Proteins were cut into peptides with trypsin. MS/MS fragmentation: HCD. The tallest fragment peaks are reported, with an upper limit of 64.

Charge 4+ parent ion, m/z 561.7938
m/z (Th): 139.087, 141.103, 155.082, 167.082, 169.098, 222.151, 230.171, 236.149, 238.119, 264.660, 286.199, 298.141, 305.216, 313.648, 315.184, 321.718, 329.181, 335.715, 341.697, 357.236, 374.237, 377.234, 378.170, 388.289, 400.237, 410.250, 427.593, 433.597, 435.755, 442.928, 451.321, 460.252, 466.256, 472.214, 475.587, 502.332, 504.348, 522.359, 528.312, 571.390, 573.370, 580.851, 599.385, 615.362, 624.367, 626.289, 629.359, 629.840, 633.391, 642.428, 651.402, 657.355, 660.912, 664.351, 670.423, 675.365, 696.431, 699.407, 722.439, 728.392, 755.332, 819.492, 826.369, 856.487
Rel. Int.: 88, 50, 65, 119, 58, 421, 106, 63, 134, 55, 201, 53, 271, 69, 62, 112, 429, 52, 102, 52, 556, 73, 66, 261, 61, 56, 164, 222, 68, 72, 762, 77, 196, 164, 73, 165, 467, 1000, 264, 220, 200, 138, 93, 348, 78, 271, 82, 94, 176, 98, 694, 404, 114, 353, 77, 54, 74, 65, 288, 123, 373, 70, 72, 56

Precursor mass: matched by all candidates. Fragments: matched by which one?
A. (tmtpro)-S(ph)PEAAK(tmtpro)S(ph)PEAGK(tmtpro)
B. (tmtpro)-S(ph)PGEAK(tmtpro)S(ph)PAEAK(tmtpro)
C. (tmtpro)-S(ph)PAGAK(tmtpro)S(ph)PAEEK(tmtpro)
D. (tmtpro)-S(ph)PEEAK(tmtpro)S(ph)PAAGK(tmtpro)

B, that is, (tmtpro)-S(ph)PGEAK(tmtpro)S(ph)PAEAK(tmtpro). For the b and y ions, the match counts are 2 for A, 11 for B, 2 for C and 3 for D.

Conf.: 0.99
Interpreted peaks:
  451.321 y1
  522.359 y2
  651.402 y3
  722.439 y4
  819.492 y5
  410.250 y5^2+
  472.214 b1
  626.289 b3
  755.332 b4
  826.369 b5
  629.840 b6^2+
  504.348 y2-H2O
  633.391 y3-H2O
  660.912 y7-H3PO4^2+
  696.431 y8-H3PO4^2+
  528.312 b3-H3PO4
  657.355 b4-H3PO4
  728.392 b5-H3PO4
  580.851 b6-H3PO4^2+
  664.351 b7-H3PO4^2+
  141.103 internal-PA-CO
  155.082 internal-PG
  169.098 internal-PA
  298.141 internal-PAE
  305.216 cleaved tag